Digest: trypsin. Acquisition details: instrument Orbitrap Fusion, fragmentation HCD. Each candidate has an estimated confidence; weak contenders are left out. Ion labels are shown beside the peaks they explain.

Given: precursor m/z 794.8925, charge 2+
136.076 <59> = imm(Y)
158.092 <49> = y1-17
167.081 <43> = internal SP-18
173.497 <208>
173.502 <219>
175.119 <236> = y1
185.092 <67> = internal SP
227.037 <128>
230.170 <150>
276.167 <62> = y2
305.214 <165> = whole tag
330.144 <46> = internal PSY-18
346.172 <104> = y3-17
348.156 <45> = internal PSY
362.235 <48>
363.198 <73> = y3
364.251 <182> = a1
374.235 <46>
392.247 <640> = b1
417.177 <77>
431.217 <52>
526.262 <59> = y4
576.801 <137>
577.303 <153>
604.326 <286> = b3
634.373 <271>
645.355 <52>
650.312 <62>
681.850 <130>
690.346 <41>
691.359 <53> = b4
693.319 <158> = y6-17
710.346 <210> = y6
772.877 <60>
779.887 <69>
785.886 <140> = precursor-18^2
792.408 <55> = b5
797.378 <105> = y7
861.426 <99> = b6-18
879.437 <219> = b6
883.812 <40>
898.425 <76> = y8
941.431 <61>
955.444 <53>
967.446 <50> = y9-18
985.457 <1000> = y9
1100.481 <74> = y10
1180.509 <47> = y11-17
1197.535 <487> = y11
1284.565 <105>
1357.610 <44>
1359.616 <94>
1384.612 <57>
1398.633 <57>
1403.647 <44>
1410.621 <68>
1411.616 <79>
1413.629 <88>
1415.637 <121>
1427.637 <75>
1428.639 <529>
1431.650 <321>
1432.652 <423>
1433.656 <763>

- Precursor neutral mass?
  The m/z less the proton mass (1.00728), all multiplied by 2, is 1587.770 Da.

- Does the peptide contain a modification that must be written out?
  Yes. Present: a TMTpro tag on the N-terminus.

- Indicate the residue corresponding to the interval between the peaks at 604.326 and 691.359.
  Difference 87.033, in line with serine (S) (residue mass 87.032).

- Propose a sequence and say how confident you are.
  1) (tmtpro)-SPDSTSPSYSTR: 0.99